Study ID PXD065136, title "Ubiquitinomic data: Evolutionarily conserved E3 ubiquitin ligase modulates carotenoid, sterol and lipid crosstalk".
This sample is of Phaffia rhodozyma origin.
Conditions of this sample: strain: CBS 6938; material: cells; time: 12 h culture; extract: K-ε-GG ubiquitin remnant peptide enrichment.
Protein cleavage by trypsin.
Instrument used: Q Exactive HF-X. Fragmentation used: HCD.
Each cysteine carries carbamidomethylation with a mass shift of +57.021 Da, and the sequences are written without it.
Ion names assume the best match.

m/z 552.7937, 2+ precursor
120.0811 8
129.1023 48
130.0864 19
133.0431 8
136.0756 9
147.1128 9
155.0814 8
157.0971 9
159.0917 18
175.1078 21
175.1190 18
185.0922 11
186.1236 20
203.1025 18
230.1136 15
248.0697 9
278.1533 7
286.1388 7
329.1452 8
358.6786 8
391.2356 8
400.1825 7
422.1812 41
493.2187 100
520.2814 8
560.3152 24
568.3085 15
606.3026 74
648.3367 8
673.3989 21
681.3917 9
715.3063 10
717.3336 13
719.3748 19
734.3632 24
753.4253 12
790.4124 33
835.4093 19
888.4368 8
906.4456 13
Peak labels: 175.1190 -> y1+, 560.3152 -> y6+, 673.3989 -> y7+, 159.0917 -> W immonium
Candidates:
1) SSAWLTVGGAR	90%
Modifications: none
Formula: C48H77N15O15
Matched intensity: 11%
Bonds covered: 3 of 10
From protein: tRNA delta(2)-isopentenylpyrophosphate transferase (A0A0F7SKG8)
Order not shown by the fragments: S1-W4, T6-A10